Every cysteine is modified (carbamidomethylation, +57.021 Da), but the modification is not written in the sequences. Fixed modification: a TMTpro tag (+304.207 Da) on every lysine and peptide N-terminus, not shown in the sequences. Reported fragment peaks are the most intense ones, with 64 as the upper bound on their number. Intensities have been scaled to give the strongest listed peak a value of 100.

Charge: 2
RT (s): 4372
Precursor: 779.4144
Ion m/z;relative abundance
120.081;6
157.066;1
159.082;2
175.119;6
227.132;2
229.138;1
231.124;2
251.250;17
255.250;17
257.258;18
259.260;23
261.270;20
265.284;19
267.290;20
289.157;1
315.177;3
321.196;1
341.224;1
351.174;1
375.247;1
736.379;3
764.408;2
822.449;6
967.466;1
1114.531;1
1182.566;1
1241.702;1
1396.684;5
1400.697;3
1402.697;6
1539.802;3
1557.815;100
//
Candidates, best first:
- ASASDGSSFVVAR | strong, 90%
Chemical formula: C60[13C]7H109N17[15N]2O23 | Monoisotopic mass: 1556.8119 Da | Measured neutral mass: 1556.814 Da | Order not shown by the fragments: S2-D5, G6-S8, V10-A12
Peak labels: 120.081: F immonium, 175.119: y1, 736.379: b5, 822.449: y8, 967.466: b8, 1114.531: b9, 1182.566: y12, 1557.815: precursor

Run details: The biological material was derived from Cricetulus griseus. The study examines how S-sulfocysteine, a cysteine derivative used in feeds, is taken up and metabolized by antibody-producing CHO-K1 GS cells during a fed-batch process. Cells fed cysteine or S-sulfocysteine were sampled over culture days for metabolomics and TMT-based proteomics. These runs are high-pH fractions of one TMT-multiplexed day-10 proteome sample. Experimental condition: run type: fraction series; strain: CHO-K1 GS; material: cells; extract: tryptic peptides, high pH reversed-phase fraction; fraction: fraction 2. Digested with trypsin. Data acquired on timsTOF Pro.